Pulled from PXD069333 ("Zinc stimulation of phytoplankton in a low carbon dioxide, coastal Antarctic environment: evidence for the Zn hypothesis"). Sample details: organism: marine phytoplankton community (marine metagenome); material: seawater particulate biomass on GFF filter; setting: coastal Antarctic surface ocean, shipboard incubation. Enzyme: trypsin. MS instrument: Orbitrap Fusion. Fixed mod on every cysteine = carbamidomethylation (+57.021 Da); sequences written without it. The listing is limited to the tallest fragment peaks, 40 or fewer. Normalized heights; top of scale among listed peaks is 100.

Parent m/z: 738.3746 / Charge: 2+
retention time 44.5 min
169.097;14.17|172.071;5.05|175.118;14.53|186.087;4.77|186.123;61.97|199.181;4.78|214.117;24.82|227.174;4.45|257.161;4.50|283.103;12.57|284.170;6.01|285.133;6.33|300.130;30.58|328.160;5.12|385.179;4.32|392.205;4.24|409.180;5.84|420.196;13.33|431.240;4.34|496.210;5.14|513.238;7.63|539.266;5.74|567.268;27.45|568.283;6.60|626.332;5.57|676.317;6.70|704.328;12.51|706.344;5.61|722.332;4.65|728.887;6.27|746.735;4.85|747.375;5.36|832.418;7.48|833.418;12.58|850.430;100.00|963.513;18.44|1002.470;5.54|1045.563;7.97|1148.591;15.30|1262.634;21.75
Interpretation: NVNGQIPNAHFHK (90%)
Chemical formula: C65H98N22O18
Error: -5.6 ppm
Share of listed intensity explained: 72%
Bond coverage: 7 of 12
Observed mass: 1474.735 Da
Residues the ladder does not order: N1-V2, P7-H10, H12-K13
Ion assignments: 850.430 = y7, 186.123 = a2, 300.130 = internal NGQ, 567.268 = internal PNAHF, 214.117 = b2, 1262.634 = y11, 963.513 = y8, 1148.591 = y10, 420.196 = internal PNAH, 704.328 = internal PNAHFH, 513.238 = b5, 285.133 = internal HF, 284.170 = y2, 706.344 = b7-NH3, 496.210 = b5-NH3, 328.160 = b3, 172.071 = internal NG, 186.087 = internal GQ, 431.240 = y3, 385.179 = b4